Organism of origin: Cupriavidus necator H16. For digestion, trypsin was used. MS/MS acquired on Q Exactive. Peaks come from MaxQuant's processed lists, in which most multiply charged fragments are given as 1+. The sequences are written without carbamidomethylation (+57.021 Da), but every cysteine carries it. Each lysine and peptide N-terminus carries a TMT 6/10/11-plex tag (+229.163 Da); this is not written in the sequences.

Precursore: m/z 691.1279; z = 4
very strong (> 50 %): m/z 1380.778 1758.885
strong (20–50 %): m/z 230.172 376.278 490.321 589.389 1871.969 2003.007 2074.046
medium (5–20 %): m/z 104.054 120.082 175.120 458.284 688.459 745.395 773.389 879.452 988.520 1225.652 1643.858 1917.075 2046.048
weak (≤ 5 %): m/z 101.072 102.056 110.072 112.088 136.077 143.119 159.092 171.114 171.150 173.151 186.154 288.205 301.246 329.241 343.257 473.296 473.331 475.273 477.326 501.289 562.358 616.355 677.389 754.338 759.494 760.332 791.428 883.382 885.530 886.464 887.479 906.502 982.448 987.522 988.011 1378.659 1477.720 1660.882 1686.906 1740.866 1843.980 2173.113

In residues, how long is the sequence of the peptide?
It has 20 residues.

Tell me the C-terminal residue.
K, that is, lysine.

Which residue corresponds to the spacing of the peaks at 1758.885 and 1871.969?
The gap comes to 113.084. The residue that fits is leucine or isoleucine (L/I), residue mass 113.084.

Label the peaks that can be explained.
  376.278 y1
  490.321 y2
  589.389 y3
  688.459 y4
  759.494 y5
  329.241 b1
  458.284 b2
  773.389 b5
  1643.858 b12
  1758.885 b13
  1871.969 b14
  2003.007 b15
  2074.046 b16
  2173.113 b17
  473.296 y2-NH3
  1740.866 b13-H2O
  301.246 a1
  745.395 a5
  1843.980 a14
  2046.048 a16
  143.119 AV-CO internal
  171.114 AV internal
  102.056 Imm-E
  104.054 Imm-M
  112.088 Imm-R-NH3
  230.172 cleaved tag

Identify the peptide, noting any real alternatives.
- VEGQ[+0.9840]ELLVMREEDIMAVVNK: probable, 95%

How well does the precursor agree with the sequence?
Theoretical m/z 691.1275; mass error +0.6 ppm.

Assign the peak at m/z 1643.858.
m/z: 1643.858 | Ion: b12 | Description: the first 12 residues (VEGQELLVMREE), charge 1+

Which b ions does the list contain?
b1, b2, b5, b12, b13, b14, b15, b16 and b17.